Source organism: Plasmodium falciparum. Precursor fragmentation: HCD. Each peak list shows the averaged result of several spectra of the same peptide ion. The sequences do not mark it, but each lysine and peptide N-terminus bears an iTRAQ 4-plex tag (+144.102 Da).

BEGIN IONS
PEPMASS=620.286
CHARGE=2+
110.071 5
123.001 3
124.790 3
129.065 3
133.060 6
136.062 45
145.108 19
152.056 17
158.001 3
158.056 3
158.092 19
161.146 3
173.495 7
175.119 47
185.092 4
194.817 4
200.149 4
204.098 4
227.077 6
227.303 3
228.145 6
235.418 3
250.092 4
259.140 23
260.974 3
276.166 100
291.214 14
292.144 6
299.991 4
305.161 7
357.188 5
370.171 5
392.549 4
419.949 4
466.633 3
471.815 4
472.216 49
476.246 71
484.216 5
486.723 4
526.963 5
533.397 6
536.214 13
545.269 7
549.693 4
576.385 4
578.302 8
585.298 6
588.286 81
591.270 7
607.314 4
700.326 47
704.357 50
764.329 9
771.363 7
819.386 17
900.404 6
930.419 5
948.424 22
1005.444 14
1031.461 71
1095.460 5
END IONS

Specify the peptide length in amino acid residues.
9 residues in total.

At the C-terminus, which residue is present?
Arginine, symbol R.

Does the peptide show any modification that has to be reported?
Yes. Reportable: oxidation on M1.

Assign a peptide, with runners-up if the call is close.
M[Oxidation]EDLDAETR
Est. probability: 99%

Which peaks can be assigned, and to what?
276.166 y2 | 588.286 parent-64(2+) | 476.246 y4 | 704.357 y6 | 472.216 b3-64 | 175.119 y1 | 700.326 b5-64 | 259.140 y2-17 | 948.424 y8 | 145.108 tag ion | 158.092 y1-17 | 819.386 y7 | 536.214 b3 | 764.329 b5 | 591.270 y5 | 771.363 b6-64 | 292.144 b1 | 585.298 b4-64 | 900.404 b7-64 | 930.419 y8-18 | 357.188 b2-64

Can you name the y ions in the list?
y1, y2, y4, y5, y6, y7 and y8.

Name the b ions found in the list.
b1, b3 and b5.

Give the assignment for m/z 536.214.
m/z 536.214 represents b3, namely the first 3 residues (MED), charge 1+.